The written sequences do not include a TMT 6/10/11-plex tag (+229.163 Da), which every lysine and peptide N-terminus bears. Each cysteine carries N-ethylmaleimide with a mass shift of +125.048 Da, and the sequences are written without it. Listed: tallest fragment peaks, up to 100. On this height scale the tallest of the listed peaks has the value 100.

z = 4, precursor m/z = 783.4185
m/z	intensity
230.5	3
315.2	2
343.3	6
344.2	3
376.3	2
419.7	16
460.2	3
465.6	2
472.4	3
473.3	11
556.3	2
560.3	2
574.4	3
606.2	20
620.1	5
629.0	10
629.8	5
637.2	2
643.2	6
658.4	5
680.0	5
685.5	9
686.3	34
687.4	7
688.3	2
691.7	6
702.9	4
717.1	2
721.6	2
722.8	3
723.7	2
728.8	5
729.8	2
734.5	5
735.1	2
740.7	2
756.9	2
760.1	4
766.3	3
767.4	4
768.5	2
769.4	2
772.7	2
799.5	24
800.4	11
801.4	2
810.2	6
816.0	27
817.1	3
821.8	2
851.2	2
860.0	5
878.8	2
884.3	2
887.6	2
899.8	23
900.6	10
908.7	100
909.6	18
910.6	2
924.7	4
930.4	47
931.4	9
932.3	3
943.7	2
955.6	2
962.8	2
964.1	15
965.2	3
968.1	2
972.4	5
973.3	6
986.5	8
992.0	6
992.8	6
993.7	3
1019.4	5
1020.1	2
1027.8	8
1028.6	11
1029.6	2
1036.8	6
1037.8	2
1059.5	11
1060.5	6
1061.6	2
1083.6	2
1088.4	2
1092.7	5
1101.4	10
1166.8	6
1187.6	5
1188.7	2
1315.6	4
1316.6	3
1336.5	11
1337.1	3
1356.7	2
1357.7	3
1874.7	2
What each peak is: 343.3 = b(1); 460.2 = y(3); 606.2 = y(13)^3+; 629.0 = y(8)^2+; 685.5 = y(15)-H2O^3+; 686.3 = b(4); 687.4 = b(4) M+1; 767.4 = y(6)-H2O; 799.5 = b(5); 800.4 = b(5) M+1; 816.0 = y(18)^3+; 860.0 = y(12)^2+; 899.8 = y(13)-H2O^2+ or y(13)-NH3^2+; 908.7 = y(13)^2+; 930.4 = b(6) or y(21)^3+; 1027.8 = y(15)-H2O^2+; 1036.8 = y(15)^2+; 1059.5 = b(7); 1060.5 = b(7) M+1; 1101.4 = y(16)^2+; 1166.8 = y(17)^2+; 1187.6 = b(8); 1188.7 = b(8) M+1; 1315.6 = b(9); 1316.6 = b(9) M+1; 1336.5 = b(19)^2+
Leading candidate: IPMDIMEQQPFLSDNKPLDRER
Probability correct: 99%
Could also be: nothing close
PTMs: only the fixed ones | Cleavages seen: 10 of 21 | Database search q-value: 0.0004 | Species: Mus musculus | Measured neutral mass: 3129.645 Da | Order taken from the database: P2-D4, F11-D14, N15-D19, R20-R22

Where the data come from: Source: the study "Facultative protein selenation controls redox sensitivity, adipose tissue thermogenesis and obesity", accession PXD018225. The biological material was derived from Mus musculus. The protease used was trypsin. Measured on LTQ Orbitrap Velos (CID). MS2 resolution: low (0.5 m/z tolerance).